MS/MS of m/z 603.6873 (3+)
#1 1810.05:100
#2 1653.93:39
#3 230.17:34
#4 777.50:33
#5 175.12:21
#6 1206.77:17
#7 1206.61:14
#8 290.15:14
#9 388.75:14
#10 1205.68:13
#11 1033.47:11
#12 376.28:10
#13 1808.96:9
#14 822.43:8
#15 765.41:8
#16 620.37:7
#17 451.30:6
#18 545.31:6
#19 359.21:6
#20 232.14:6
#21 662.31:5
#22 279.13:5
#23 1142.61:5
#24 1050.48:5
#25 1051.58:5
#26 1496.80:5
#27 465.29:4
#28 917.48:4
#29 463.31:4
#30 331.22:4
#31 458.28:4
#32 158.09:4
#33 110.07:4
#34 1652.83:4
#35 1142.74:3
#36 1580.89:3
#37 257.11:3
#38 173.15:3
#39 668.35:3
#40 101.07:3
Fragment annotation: 376.28 (y1), 463.31 (y2), 331.22 (b1), 101.07 (imm. Q), 230.17 (tag ion)
Best match: [TMT6plex]-TTWQNK[TMT6plex]ESK[TMT6plex]
P(correct): 90%
Elemental formula: C72[13C]12H136N17[15N]3O23; Cleavages seen: 3 of 8; Protein match: LIM domain and actin-binding protein 1 (LIMA1, Q9UHB6)

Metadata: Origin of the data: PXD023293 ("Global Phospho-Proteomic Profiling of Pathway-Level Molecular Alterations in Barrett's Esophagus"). The sample was sourced from Homo sapiens. Biopsies lysed in 8 M urea, homogenized, reduced/alkylated, trypsin digested, TMT-11plex labelled and pooled; offline reverse-phase fractionation (discovery cohort); TiO2 phosphopeptide enrichment; Easy nLC 1200 nanoflow LC on Q Exactive HF-X, HCD; MaxQuant search. Sample details: material: esophageal biopsy; multiplexed: Barrett's esophagus, paired adjacent normal and non-Barrett's control biopsies. Protease used: trypsin. For these measurements the instrument was Q Exactive HF-X. Fragment m/z values are singly charged equivalents where a charge could be assigned, and as recorded otherwise.